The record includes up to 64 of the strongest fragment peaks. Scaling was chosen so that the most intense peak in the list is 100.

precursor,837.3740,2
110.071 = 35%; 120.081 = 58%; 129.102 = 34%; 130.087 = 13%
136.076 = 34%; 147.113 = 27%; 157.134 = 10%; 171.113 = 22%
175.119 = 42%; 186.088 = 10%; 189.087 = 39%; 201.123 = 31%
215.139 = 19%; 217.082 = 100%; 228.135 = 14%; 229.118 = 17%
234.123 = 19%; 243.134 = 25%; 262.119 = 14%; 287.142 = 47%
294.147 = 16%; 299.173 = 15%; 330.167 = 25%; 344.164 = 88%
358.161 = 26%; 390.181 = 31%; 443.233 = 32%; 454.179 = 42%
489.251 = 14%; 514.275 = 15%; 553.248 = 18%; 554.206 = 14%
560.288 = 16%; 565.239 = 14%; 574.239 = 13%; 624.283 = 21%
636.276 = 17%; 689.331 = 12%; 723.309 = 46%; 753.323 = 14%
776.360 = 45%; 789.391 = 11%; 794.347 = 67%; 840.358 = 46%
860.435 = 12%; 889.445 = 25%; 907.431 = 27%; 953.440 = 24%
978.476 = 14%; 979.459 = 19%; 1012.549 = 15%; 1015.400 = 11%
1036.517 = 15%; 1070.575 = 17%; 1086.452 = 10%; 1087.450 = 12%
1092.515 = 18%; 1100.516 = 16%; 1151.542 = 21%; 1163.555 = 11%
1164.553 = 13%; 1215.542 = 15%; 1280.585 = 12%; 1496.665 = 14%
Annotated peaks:
147.113: y1
294.147: y2
454.179: y3
553.248: y4
624.283: y5
753.323: y6
840.358: y7
953.440: y8
1100.516: y9
1215.542: y10
217.082: b2
330.167: b3
574.239: b5
129.102: y1-H2O
130.087: y1-NH3
390.181: y3-CH4SO
489.251: y4-CH4SO
560.288: y5-CH4SO
689.331: y6-CH4SO
776.360: y7-CH4SO
889.445: y8-CH4SO
1036.517: y9-CH4SO
1151.542: y10-CH4SO
1280.585: y11-CH4SO
189.087: a2
358.161: int(LED)
120.081: imm F
Proposed sequence: SELEDFLSEAVC(+57.02)M(+15.99)K
Assignment confidence: confident, 99%
Theoretical neutral mass: 1672.7324 Da | Error: +0.6 ppm | Order taken from the database: S1-E2

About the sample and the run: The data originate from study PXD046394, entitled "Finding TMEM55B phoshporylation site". Sample from Homo sapiens. Sample details: strain: U2OS; material: cells; genotype: TMEM55B wild type-GFP expression (adenovirus); treatment: sodium arsenite; dose: 300 µM; time: 2 h; extract: GFP pull-down, gel band, chymotrypsin digest. For these measurements the instrument was Orbitrap Fusion Lumos and fragmentation was done by HCD.